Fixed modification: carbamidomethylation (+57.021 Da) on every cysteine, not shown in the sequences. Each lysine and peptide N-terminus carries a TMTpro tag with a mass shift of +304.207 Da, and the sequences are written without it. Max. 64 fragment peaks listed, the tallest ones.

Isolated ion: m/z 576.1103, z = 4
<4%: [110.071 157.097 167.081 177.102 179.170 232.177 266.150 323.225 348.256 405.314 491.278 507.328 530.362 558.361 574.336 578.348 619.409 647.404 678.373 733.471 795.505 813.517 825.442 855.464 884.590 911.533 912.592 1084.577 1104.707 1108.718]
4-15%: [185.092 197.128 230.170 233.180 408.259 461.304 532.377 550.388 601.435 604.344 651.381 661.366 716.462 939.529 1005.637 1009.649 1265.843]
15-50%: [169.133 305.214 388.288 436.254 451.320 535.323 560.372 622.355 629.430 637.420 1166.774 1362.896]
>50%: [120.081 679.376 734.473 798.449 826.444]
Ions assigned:
y1 +K	451.320
y2 +V	550.388
y3 +S	637.420
y4 +P	734.473
y5 +K	1166.774
y6 +V	1265.843
y7 +P	1362.896
b1 +M	436.254
b2 +V	535.323
b3 +S	622.355
b4 +G	679.376
b5 +F	826.444
b6 +I	939.529
y2-H2O	532.377
y3-H2O	619.409
y4-H2O	716.462
b3-H2O	604.344
b4-H2O	661.366
a1	408.259
a2	507.328
a4	651.381
a5	798.449
a6	911.533
int PS-CO	157.097
int PS-H2O	167.081
int PV-CO	169.133
int PS	185.092
int PV	197.128
int KP	530.362
int PVK	629.430
int PVKPS	813.517
immonium F	120.081
tag ion	305.214
Leading candidate: MVSGFIPVKPSVK
Reliability: firm, 99%
Mods: only the fixed ones
Calculated monoisotopic mass: 2300.4112 Da
Precursor mass error: +0.4 ppm
Cleavages seen: 12 of 12
Measured neutral mass: 2300.412 Da
Residues whose order the peaks leave open: none

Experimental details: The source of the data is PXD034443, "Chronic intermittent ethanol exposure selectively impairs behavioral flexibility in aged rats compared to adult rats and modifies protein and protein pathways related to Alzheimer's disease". Sample from Rattus norvegicus. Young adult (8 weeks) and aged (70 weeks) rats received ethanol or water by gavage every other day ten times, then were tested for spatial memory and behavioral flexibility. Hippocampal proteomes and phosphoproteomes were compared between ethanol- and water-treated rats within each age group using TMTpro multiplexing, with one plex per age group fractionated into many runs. Sample conditions: material: hippocampus; time: aged (70 weeks old at start); tmt mix: ethanol gavage and water gavage rats; fraction: 17. The peptides come from proteins digested with trypsin. Acquired on Q Exactive HF.